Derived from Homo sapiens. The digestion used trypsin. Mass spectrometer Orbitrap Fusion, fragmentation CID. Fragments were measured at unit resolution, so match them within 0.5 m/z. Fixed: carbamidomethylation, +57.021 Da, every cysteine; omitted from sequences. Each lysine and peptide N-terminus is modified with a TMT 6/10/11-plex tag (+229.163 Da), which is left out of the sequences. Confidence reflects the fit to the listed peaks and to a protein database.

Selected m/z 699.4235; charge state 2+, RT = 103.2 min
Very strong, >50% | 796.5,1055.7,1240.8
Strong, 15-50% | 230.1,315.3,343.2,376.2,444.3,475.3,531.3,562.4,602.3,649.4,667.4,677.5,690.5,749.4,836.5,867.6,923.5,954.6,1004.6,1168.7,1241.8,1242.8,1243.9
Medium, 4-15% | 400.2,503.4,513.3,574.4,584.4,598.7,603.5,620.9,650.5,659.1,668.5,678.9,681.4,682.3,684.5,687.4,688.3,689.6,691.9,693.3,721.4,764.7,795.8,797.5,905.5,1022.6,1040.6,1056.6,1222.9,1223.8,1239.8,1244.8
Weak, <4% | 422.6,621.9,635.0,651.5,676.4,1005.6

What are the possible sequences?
{"ITSAFSSVK": "confident, 99%"}

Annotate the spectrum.
- 315.3: a1
- 343.2: b1
- 376.2: y1
- 444.3: b2
- 475.3: y2
- 503.4: a3
- 513.3: b3-H2O
- 531.3: b3
- 562.4: y3
- 574.4: a4
- 584.4: b4-H2O
- 602.3: b4
- 603.5: b4 isotope
- 649.4: y4
- 650.5: y4 isotope
- 690.5: precursor-H2O 2+
- 721.4: a5
- 749.4: b5
- 796.5: y5
- 797.5: y5 isotope
- 836.5: b6
- 867.6: y6
- 905.5: b7-H2O
- 923.5: b7
- 954.6: y7
- 1004.6: b8-H2O
- 1005.6: b8-H2O isotope
- 1022.6: b8
- 1055.7: y8
- 1056.6: y8 isotope